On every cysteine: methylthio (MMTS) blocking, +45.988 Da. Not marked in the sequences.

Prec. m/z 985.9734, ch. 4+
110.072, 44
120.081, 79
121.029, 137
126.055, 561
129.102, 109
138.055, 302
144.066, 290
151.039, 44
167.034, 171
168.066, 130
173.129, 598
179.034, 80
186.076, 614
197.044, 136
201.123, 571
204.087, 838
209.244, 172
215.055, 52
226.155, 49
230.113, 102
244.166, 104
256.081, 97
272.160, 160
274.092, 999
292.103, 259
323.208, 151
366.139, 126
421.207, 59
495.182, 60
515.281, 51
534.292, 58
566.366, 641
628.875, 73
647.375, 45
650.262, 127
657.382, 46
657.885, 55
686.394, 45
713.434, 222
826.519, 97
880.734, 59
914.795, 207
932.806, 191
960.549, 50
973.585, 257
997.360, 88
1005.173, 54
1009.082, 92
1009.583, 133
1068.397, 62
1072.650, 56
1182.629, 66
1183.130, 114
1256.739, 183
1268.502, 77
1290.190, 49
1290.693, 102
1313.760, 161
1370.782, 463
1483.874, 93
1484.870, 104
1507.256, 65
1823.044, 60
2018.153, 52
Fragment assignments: none
Shortlist: unassigned

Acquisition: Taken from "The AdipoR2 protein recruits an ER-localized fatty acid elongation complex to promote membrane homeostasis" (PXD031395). Species in the dataset: Caenorhabditis elegans and Homo sapiens. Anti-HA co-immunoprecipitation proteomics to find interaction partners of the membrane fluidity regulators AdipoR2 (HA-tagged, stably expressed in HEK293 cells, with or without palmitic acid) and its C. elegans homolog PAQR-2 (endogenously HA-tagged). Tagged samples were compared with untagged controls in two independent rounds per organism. Recorded for this sample: strain: HEK293; material: cells; genotype: HA::AdipoR2 stable expression; extract: anti-HA immunoprecipitate; method: Q Exactive HF, HCD. Peptides were produced with trypsin as the protease. How were the ions fragmented? By HCD.